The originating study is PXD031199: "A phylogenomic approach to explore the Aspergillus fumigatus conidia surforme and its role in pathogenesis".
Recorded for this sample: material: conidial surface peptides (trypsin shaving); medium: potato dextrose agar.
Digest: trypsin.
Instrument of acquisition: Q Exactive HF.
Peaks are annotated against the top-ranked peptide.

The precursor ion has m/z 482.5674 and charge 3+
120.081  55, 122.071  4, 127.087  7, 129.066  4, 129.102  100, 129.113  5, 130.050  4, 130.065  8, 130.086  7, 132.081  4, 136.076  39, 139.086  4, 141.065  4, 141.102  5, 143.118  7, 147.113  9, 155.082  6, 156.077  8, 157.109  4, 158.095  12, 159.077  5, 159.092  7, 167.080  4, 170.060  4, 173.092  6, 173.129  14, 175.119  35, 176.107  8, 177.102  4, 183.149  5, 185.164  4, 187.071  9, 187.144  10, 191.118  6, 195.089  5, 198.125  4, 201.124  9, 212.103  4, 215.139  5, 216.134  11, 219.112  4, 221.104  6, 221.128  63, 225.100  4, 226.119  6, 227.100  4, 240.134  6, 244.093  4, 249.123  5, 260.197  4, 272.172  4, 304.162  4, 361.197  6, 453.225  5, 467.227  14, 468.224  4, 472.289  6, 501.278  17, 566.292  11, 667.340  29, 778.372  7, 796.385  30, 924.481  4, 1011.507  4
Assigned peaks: 175.119: y_1 +R; 304.162: y_2 +E; 467.227: y_3 +Y; 566.292: y_4 +V; 667.340: y_5 +T; 796.385: y_6 +E; 924.481: y_7 +K; 1011.507: y_8 +S; 249.123: b_2 +TF; 157.109: y_1-H2O; 158.095: y_1-NH3; 778.372: y_6-H2O; 221.128: a_2; 159.077: internal-AD-CO; 173.129: internal-TV-CO; 187.071: internal-AD; 191.118: internal-FA-CO; 198.125: internal-SK-H2O; 201.124: internal-TV; 216.134: internal-SK; 219.112: internal-FA; 120.081: F immonium; 129.113: R immonium; 136.076: Y immonium
Top hit: TFADSKETVYER - 99%
Calculated mass: 1444.6834 Da
Share of listed intensity explained: 55%
Cleavages seen: 9 of 11
Neutral mass: 1444.680 Da
Residues whose order the peaks leave open: T1-F2, A3-D4